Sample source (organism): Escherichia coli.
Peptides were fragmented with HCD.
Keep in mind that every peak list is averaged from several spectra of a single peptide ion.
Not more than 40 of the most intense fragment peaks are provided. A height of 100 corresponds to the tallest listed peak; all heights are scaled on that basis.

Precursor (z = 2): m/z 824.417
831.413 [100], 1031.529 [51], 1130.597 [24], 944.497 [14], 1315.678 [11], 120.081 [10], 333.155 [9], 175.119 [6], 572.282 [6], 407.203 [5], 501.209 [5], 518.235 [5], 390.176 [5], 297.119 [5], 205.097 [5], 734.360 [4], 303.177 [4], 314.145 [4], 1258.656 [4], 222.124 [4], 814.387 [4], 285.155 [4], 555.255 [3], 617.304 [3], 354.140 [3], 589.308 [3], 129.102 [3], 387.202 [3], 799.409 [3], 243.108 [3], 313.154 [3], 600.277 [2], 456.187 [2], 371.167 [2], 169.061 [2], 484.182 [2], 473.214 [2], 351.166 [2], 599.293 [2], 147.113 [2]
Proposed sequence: FGQGQVSLPGGCTIGAR
ID confidence: 99%
Molecular formula: C70H114N22O22S; Theoretical neutral mass: 1646.8199 Da; Cleavages seen: 10 of 16; Protein: UDP-N-acetylglucosamine 1-carboxyvinyltransferase (murA, P0A749)
Annotation: 175.12: y1, 303.18: y3, 734.36: y8, 831.41: y9, 944.50: y10, 1031.53: y11, 1130.60: y12, 1258.66: y13, 1315.68: y14, 205.10: b2, 333.16: b3, 390.18: b4, 518.24: b5, 617.30: b6, 814.39: y9-17, 407.20: y9-18(2+), 501.21: b5-17, 599.29: b6-18, 600.28: b6-17, 799.41: b8-18, 589.31: a6, 243.11: int(GQG), 285.16: int(GQV), 314.15: int(QGQ), 371.17: int(GQGQ), 120.08: immonium F